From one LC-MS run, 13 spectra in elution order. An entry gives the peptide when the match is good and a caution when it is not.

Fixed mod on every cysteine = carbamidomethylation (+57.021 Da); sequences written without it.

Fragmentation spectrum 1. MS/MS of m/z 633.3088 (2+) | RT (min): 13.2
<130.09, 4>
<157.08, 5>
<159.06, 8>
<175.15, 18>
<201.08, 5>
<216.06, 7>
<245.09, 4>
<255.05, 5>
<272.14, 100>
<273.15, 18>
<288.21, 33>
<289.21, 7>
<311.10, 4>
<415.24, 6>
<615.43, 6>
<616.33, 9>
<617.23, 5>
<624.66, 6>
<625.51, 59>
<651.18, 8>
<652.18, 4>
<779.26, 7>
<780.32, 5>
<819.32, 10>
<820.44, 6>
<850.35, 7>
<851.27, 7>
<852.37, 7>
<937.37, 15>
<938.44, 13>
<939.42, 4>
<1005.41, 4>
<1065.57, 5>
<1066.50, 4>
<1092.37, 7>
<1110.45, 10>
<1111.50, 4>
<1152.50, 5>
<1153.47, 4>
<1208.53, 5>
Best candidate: ISQSAQTYDPR
P(correct): 99%
Other candidates: none
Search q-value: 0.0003
Labelled peaks:
<130.09, 4> (?)
<157.08, 5> (y1-H2O)
<159.06, 8> (?)
<175.15, 18> (y1)
<201.08, 5> (b2)
<216.06, 7> (?)
<245.09, 4> (?)
<255.05, 5> (y2-NH3)
<272.14, 100> (y2)
<273.15, 18> (?)
<288.21, 33> (?)
<289.21, 7> (?)
<311.10, 4> (b3-H2O)
<415.24, 6> (?)
<615.43, 6> (?)
<616.33, 9> (?)
<617.23, 5> (?)
<624.66, 6> (?)
<625.51, 59> (?)
<651.18, 8> (y5)
<652.18, 4> (y5 M+1)
<779.26, 7> (y6)
<780.32, 5> (?)
<819.32, 10> (?)
<820.44, 6> (?)
<850.35, 7> (y7)
<851.27, 7> (?)
<852.37, 7> (?)
<937.37, 15> (y8)
<938.44, 13> (?)
<939.42, 4> (?)
<1005.41, 4> (?)
<1065.57, 5> (y9)
<1066.50, 4> (y9 M+1)
<1092.37, 7> (?)
<1110.45, 10> (?)
<1111.50, 4> (?)
<1152.50, 5> (y10)
<1153.47, 4> (y10 M+1)
<1208.53, 5> (?)

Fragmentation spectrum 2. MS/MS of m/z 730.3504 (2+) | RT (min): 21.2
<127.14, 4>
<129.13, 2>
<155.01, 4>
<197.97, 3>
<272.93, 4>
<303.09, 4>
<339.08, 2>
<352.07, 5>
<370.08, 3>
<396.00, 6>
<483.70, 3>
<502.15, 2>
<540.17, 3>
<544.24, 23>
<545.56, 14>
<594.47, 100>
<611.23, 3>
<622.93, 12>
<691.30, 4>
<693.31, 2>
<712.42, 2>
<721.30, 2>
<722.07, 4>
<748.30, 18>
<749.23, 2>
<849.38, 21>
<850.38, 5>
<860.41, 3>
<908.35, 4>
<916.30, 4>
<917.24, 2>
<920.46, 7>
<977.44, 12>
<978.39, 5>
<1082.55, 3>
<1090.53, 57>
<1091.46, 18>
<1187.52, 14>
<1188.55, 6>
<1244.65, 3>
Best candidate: no peptide assigned

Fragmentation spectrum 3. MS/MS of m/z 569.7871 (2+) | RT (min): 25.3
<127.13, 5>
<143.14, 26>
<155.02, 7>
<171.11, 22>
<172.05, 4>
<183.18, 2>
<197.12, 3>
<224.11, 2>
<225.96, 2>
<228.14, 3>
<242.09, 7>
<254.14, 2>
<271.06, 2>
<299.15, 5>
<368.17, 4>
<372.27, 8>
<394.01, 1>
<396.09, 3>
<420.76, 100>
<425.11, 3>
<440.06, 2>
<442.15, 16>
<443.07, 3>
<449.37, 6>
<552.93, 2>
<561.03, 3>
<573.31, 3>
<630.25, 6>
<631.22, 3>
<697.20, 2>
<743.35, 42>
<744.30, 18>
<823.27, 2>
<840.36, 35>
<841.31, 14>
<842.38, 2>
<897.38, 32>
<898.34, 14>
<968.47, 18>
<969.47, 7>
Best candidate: no reliable match

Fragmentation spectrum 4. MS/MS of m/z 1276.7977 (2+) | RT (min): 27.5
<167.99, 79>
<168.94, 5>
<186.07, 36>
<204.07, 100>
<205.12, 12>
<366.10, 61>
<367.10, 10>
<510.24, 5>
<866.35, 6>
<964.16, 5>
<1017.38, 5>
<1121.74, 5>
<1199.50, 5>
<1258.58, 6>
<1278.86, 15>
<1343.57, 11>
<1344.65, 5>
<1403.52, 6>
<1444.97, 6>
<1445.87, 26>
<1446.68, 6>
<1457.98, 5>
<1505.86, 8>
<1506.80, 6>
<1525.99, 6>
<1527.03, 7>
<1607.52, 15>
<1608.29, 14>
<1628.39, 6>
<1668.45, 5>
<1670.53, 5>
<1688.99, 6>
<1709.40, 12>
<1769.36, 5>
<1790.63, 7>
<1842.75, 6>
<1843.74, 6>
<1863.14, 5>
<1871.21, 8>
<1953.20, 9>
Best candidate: no reliable match

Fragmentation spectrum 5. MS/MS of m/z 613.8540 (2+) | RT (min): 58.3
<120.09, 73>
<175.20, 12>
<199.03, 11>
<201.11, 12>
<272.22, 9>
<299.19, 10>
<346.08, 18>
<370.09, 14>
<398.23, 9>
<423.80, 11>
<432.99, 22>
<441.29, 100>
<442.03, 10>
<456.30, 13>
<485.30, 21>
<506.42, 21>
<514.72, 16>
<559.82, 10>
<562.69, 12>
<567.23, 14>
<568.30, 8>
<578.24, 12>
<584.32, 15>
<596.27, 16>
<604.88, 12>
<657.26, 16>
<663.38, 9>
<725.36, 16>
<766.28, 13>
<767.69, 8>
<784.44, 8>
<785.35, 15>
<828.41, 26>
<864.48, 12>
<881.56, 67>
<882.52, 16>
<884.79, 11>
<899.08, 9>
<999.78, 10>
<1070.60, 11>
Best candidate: not identified

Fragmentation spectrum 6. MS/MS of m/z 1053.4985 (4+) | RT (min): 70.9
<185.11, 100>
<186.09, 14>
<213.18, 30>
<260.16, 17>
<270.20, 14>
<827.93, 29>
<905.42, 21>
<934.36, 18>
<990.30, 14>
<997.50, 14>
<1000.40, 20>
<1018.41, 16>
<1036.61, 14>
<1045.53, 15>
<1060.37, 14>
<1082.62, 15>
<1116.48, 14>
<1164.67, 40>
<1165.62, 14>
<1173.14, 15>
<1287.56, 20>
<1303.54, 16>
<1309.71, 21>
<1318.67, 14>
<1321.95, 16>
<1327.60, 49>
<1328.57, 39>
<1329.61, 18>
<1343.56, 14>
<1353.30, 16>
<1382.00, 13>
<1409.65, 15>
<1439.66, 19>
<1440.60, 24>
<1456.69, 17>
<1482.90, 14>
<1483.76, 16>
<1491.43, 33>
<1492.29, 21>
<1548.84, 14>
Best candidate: unidentified

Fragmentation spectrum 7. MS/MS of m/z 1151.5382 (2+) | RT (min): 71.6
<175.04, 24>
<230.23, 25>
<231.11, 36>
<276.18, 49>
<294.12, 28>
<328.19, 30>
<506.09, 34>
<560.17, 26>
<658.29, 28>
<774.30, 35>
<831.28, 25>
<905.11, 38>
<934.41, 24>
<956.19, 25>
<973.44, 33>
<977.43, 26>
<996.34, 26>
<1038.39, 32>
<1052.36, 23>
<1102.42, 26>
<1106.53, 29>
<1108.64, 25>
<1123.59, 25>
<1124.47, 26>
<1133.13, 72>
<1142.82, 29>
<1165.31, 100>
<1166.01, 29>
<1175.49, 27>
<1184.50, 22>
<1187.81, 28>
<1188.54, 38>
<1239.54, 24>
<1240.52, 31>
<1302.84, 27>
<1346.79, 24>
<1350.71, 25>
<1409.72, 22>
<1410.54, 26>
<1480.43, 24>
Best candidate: no confident match

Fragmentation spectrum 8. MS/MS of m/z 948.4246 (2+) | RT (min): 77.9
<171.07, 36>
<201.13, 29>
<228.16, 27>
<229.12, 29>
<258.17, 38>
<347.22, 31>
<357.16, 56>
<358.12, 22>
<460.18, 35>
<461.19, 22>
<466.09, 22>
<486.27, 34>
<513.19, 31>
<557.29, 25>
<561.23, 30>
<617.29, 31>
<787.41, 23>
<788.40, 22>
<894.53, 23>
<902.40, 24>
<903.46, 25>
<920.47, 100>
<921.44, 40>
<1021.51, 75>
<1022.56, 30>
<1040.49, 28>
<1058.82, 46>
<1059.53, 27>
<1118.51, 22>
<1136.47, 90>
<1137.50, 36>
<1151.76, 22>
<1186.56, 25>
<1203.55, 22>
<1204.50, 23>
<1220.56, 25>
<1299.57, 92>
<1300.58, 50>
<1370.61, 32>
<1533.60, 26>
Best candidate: no confident match

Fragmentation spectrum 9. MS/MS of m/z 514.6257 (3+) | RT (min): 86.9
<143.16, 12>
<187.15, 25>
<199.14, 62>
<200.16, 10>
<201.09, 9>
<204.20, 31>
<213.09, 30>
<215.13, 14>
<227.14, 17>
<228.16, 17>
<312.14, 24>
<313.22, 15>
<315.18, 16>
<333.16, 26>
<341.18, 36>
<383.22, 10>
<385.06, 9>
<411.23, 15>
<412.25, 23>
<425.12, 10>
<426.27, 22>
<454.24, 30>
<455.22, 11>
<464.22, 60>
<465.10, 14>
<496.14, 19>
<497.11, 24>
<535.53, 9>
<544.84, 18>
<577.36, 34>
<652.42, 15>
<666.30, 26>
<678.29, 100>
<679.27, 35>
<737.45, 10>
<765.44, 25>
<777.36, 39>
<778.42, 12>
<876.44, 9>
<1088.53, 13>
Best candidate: LIGGLPDVVTIMEGK
P(correct): 99%
Other candidates: none
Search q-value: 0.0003
Labelled peaks:
<143.16, 12> (?)
<187.15, 25> (y2-NH3)
<199.14, 62> (a2)
<200.16, 10> (?)
<201.09, 9> (?)
<204.20, 31> (y2)
<213.09, 30> (?)
<215.13, 14> (?)
<227.14, 17> (b2)
<228.16, 17> (?)
<312.14, 24> (?)
<313.22, 15> (?)
<315.18, 16> (y3-H2O)
<333.16, 26> (y3)
<341.18, 36> (b4)
<383.22, 10> (b8++)
<385.06, 9> (?)
<411.23, 15> (?)
<412.25, 23> (?)
<425.12, 10> (?)
<426.27, 22> (a5)
<454.24, 30> (b5)
<455.22, 11> (b5 M+1)
<464.22, 60> (y4)
<465.10, 14> (y4 M+1)
<496.14, 19> (y9++)
<497.11, 24> (?)
<535.53, 9> (?)
<544.84, 18> (y10++)
<577.36, 34> (y5)
<652.42, 15> (?)
<666.30, 26> (b7)
<678.29, 100> (y6)
<679.27, 35> (y6 M+1)
<737.45, 10> (?)
<765.44, 25> (b8)
<777.36, 39> (y7)
<778.42, 12> (y7 M+1)
<876.44, 9> (y8)
<1088.53, 13> (y10)

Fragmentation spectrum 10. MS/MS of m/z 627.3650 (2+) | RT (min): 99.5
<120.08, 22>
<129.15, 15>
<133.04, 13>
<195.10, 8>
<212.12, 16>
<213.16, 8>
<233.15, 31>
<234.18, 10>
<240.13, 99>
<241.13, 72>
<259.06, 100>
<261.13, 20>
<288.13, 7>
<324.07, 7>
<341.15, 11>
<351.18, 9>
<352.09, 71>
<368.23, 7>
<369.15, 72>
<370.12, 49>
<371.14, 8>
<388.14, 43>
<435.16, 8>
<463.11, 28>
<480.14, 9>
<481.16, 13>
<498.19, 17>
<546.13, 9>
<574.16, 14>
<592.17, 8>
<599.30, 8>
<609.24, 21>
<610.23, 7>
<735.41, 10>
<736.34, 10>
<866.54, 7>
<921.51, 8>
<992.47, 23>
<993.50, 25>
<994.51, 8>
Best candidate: no reliable match

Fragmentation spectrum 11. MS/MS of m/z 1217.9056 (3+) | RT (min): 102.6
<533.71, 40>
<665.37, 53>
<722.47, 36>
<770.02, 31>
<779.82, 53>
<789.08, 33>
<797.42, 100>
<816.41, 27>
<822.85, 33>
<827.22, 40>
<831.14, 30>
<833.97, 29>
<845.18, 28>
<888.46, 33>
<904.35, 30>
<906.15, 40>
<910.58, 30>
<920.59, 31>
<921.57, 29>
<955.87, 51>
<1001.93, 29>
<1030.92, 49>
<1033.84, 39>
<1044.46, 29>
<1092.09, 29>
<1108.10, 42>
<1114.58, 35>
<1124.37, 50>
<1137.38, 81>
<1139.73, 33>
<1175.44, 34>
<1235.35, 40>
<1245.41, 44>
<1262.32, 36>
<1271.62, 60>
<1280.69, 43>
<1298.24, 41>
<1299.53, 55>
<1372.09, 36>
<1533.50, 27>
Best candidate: no peptide assigned

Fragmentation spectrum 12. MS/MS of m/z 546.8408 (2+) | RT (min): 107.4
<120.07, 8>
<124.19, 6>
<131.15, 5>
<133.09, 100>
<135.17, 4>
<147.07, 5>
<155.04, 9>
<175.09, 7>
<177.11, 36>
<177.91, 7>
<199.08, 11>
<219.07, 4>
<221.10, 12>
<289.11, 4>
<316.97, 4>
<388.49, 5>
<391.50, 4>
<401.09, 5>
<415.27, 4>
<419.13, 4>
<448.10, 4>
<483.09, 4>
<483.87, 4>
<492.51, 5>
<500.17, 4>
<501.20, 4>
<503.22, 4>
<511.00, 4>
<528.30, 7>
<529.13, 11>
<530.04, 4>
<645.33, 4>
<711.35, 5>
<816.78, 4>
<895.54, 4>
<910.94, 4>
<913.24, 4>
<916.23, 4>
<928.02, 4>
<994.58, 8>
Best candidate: no reliable match

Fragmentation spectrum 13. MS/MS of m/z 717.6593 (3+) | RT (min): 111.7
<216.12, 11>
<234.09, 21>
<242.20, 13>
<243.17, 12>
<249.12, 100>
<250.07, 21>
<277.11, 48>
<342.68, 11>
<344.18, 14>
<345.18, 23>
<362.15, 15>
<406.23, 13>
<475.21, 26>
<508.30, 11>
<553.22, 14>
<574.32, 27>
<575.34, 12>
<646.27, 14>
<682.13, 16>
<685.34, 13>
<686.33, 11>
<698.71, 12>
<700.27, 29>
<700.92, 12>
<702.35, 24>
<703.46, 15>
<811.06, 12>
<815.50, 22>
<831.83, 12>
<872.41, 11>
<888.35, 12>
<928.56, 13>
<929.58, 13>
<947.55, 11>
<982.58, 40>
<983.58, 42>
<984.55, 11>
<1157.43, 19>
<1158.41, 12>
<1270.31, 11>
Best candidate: unknown

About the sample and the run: Sample species: Homo sapiens. Label-free proteomic profiling of healthy human skeletal muscle biopsies from two groups, to describe molecular differences in muscle under physiological conditions. The proteomes of the two groups were compared as part of a combined morphological, transcriptomic and proteomic study. Experimental condition: material: skeletal muscle biopsy; clinical group: healthy (no neuromuscular disorder); extract: whole tissue protein lysate, tryptic digest. Enzyme used for proteolysis: trypsin. MS/MS on Orbitrap Fusion Lumos, fragmentation by HCD. Fragment tolerance: 0.5 m/z.